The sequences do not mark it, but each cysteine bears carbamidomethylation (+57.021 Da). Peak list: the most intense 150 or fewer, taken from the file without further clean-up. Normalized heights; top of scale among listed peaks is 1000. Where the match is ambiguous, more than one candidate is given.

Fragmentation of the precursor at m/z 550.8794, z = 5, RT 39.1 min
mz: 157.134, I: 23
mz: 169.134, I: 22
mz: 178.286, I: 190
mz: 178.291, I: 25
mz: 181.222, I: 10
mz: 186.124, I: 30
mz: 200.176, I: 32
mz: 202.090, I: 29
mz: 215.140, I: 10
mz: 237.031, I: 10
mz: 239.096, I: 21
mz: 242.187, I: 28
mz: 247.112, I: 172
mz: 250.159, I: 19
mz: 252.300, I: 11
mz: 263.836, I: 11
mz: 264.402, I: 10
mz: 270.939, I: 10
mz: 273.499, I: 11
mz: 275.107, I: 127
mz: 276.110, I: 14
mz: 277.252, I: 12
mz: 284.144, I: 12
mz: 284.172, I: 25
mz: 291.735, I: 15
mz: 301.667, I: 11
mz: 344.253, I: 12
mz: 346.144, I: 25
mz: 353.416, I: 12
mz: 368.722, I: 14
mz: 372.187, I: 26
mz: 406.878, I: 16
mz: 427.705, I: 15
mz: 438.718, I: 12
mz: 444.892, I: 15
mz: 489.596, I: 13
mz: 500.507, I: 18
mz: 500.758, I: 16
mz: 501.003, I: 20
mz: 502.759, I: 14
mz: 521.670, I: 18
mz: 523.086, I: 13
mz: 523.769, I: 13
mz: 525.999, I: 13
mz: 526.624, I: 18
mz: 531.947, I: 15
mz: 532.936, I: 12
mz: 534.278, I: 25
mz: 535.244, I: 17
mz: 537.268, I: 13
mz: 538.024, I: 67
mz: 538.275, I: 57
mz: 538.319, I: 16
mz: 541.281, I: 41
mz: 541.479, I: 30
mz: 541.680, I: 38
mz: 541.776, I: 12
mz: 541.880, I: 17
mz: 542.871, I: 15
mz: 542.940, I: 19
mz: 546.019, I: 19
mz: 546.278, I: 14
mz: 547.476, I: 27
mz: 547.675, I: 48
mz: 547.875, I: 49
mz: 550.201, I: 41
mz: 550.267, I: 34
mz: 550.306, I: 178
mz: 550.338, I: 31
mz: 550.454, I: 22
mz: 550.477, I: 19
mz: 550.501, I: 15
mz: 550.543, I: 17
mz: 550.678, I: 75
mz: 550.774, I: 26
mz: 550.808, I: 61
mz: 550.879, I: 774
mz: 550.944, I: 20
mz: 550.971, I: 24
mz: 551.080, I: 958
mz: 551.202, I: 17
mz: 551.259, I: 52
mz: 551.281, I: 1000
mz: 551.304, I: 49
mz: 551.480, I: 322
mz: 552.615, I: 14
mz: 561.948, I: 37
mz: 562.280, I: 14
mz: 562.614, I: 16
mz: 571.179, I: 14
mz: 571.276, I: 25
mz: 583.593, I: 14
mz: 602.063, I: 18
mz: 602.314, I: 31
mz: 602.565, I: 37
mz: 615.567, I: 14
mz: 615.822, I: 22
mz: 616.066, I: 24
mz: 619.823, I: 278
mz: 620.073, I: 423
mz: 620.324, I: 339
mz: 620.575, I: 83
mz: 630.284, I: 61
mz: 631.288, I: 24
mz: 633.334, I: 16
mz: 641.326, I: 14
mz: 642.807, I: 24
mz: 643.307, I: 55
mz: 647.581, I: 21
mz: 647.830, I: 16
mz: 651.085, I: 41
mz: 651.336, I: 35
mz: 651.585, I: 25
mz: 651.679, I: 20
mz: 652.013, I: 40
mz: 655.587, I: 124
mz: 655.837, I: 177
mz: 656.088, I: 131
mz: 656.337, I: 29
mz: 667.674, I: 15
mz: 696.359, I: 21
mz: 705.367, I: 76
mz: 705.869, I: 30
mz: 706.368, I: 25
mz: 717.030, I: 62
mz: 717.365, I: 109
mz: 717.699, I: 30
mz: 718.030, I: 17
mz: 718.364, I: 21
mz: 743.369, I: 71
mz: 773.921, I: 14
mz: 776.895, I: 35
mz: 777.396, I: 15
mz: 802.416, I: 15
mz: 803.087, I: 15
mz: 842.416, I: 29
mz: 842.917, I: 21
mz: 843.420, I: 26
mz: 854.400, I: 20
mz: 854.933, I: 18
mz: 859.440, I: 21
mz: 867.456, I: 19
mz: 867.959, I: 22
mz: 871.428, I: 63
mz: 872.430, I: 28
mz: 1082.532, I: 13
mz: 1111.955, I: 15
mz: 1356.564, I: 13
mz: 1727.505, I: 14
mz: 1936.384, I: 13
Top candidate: ME[Methyl]AAGKPTDKPNLVCGPVQICWHK (prob. 40%)
Ions assigned: a2 247.112 | b2 275.107 | b2 isotope 276.110 | y2 284.172 | b3 346.144 | y5(2+) 372.187 | y6-17(2+) 427.705 | b14(3+) 489.596 | y8(2+) 534.278 | b15(3+) 542.940 | precursor-17(5+) 547.476 | precursor-17(5+) isotope 547.675 | precursor-17(5+) 2nd isotope 547.875 | precursor(5+) 550.879 | precursor(5+) isotope 551.080 | precursor(5+) 2nd isotope 551.281 | precursor(5+) 3rd isotope 551.480 | b16(3+) 561.948 | b16(3+) isotope 562.280 | b16(3+) 2nd isotope 562.614 | y4 630.284 | y4 isotope 631.288 | y10(2+) 642.807 | y18(3+) 717.030 | y18(3+) isotope 717.365 | y18(3+) 2nd isotope 717.699 | y18(3+) 3rd isotope 718.030 | y5 743.369 | y21(3+) 802.416 | b16(2+) 842.416 | b16(2+) isotope 842.917 | b16(2+) 2nd isotope 843.420 | y6-17 854.400 | y6 871.428 | y6 isotope 872.430

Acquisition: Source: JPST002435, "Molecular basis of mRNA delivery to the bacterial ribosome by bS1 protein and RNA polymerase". Source species: Escherichia coli. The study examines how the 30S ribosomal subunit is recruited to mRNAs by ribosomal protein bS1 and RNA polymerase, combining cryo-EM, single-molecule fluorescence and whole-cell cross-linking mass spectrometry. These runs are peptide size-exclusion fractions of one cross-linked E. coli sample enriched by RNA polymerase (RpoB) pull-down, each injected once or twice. Recorded for this sample: fraction: peptide SEC fraction 8. Digested with trypsin. Fragmentation: HCD; instrument: Orbitrap Fusion Lumos.